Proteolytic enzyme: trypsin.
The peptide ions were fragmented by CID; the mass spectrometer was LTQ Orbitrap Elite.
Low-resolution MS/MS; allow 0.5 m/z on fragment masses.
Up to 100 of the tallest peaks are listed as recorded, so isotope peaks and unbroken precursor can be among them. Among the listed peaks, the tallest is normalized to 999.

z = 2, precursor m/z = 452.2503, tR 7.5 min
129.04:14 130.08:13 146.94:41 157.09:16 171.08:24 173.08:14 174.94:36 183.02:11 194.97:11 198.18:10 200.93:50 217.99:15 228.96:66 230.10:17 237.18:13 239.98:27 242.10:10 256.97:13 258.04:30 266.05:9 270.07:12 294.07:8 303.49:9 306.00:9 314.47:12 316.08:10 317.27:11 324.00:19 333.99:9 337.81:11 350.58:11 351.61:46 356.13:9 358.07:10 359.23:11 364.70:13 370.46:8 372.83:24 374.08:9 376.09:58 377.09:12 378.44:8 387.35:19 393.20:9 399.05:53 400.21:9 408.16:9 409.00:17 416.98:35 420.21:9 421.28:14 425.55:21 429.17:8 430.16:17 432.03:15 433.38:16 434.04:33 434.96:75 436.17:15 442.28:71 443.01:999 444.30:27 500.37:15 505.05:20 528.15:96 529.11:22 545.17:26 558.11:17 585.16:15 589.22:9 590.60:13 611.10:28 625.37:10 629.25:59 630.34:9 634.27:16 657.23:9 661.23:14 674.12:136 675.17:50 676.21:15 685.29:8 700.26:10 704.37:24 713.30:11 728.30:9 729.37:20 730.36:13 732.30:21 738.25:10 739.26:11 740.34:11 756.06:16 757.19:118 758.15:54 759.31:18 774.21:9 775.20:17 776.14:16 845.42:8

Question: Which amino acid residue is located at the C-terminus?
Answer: K (lysine).

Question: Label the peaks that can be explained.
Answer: y1+ = 146.94 | y3+ = 376.09 | b3+ = 399.05 | b4+ = 528.15 | b5+ = 629.25 | b6+ = 757.19 | y2-NH3+ = 258.04 | b5-H2O+ = 611.10 | prec-H2O++ = 443.01 | y3+ 13C = 377.09 | b3+ 13C = 400.21 | b4+ 13C = 529.11 | b5+ 13C = 630.34 | b6+ 13C = 758.15

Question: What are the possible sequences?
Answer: {"RIEETQK": 0.98}

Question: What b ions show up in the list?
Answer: b3, b4, b5 and b6.

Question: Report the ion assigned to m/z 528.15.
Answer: The identity of the m/z 528.15 peak is b4+: the first 4 residues (RIEE), charge 1+.